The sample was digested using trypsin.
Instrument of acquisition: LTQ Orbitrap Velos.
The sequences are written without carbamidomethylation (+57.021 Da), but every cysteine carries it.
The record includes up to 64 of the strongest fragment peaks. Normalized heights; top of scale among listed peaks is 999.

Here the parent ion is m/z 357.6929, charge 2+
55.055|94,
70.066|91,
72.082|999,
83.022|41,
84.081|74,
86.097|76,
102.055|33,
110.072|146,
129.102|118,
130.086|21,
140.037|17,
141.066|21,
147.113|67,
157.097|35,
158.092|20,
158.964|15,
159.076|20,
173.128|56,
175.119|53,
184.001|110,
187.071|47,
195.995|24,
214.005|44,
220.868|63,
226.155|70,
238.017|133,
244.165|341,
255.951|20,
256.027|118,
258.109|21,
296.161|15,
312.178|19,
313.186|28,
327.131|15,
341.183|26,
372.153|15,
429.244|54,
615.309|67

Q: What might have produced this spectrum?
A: VGEANPK
Chance of being right: 99%

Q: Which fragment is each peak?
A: imm P (70.066), imm V (72.082), imm K-NH3 (84.081), imm E (102.055), a2+ (129.102), y1-NH3+ (130.086), y1+ (147.113), b2+ (157.097), int. GE-CO (159.076), int. GE (187.071), y2-H2O+ (226.155), y2+ (244.165), int. GEA (258.109), y3-NH3+ (341.183), int. GEAN (372.153), y4+ (429.244), y6+ (615.309)